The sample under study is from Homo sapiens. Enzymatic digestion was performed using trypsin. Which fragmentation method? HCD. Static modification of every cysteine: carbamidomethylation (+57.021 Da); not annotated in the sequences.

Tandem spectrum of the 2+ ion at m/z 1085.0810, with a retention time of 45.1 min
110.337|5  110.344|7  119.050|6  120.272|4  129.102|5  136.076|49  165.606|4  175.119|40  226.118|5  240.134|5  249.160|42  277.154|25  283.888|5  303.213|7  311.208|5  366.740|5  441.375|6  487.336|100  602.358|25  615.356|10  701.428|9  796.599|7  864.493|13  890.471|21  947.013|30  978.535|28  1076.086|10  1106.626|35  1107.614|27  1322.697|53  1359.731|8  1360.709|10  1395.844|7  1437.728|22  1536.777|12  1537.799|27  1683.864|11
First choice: YILGSVVDSEKNYVDALKR (99%)
Modified residues: none
Chemical formula: C97H157N25O31
Mass error: -0.1 ppm
Bond coverage: 13 of 18
Taxon: Homo sapiens
Precursor neutral mass: 2168.147 Da
Order not fixed by the main ion series: Y1-I2, G4-V6, S9-E10, A16-L17
Peak labels: 175.119 (y(1)); 303.213 (y(2)); 487.336 (y(4)); 602.358 (y(5)); 701.428 (y(6)); 864.493 (y(7)); 978.535 (y(8)); 1106.626 (y(9)); 1322.697 (y(11)); 1437.728 (y(12)); 1536.777 (y(13)); 890.471 (y(16) 2+); 947.013 (y(17) 2+); 277.154 (b(2)); 615.356 (b(6)-H2O); 249.160 (a(2)); 1076.086 (precursor-H2O 2+); 136.076 (immonium Y)